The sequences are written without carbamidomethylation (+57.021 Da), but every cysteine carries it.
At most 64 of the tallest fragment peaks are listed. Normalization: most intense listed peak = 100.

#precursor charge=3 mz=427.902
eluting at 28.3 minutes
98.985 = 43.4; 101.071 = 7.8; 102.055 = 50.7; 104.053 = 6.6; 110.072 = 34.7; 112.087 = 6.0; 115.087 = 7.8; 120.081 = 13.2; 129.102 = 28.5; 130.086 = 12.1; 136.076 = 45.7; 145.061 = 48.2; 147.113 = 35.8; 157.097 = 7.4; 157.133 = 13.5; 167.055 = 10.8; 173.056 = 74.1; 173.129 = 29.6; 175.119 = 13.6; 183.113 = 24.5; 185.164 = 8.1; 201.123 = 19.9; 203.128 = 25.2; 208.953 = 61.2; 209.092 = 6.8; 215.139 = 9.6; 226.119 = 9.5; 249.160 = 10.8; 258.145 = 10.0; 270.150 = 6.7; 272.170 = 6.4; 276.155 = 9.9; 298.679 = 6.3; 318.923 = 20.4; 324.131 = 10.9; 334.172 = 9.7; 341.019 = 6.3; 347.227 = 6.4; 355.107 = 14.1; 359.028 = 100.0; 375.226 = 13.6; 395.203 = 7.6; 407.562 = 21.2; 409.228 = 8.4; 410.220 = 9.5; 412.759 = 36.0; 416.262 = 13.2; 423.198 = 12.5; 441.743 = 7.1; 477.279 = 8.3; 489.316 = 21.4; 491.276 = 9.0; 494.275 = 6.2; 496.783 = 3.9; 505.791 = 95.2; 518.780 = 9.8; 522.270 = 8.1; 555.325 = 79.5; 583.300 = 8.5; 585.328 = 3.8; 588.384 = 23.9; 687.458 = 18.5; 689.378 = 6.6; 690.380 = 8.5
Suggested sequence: [Carbamyl]-EVGEHVVSVRK
Match confidence: near certain
Modifications: carbamylation on the N-terminus
Source protein: Filamin-C (FLNC, Q14315)
Residues: 2009-2019
Organism: Homo sapiens
Neutral mass: 1280.684 Da
Fragment matches: [(102.06, "imm. E"), (110.07, "imm. H"), (112.09, "imm. R-NH3"), (129.10, "y1-H2O"), (130.09, "y1-NH3"), (145.06, "a1"), (147.11, "y1"), (173.06, "b1"), (324.13, "int GEH"), (412.76, "y7++"), (423.20, "int VGEH"), (477.28, "y8++"), (489.32, "y4"), (496.78, "y9-H2O++"), (505.79, "y9++"), (555.33, "y10++"), (588.38, "y5"), (687.46, "y6")]

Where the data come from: The biological source of the sample is Homo sapiens. The sample: strain: U2OS; extract: His10-SUMO-2 conjugate purification (denaturing). Digestion: trypsin. Tandem mass spectra were obtained by HCD.